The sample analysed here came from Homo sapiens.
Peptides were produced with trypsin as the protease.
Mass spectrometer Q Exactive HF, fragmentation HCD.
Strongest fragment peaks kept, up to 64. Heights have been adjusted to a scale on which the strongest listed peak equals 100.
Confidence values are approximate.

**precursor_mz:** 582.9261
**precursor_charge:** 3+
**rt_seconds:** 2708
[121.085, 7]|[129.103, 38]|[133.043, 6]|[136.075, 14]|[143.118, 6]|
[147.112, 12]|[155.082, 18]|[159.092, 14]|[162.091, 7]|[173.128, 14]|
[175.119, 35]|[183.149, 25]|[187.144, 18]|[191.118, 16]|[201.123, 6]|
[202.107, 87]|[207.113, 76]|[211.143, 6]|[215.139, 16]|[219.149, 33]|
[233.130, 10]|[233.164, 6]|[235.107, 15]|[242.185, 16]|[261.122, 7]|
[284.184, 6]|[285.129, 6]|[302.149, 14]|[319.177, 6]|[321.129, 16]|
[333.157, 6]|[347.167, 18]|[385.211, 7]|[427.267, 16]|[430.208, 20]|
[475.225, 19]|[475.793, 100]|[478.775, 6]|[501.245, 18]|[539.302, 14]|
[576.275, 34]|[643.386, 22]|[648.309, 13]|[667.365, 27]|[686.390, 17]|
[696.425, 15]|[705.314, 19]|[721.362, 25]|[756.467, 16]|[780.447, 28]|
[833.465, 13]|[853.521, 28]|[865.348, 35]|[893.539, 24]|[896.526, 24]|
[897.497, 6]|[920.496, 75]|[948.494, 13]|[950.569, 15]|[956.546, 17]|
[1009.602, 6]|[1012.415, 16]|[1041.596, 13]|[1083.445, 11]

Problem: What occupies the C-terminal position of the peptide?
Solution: The residue is arginine (R).

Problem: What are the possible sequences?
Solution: SFPGFQAFC[Carbamidomethyl]ETQGDR
ID confidence: high, 99%

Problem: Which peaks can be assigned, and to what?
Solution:
175.119	y1
347.167	y3
475.225	y4
576.275	y5
705.314	y6
865.348	y7
1012.415	y8
1083.445	y9
235.107	b2
207.113	a2
302.149	internal-FPG
333.157	internal-GFQ
430.208	internal-PGFQ
501.245	internal-PGFQA
648.309	internal-PGFQAF
133.043	imm C(cam)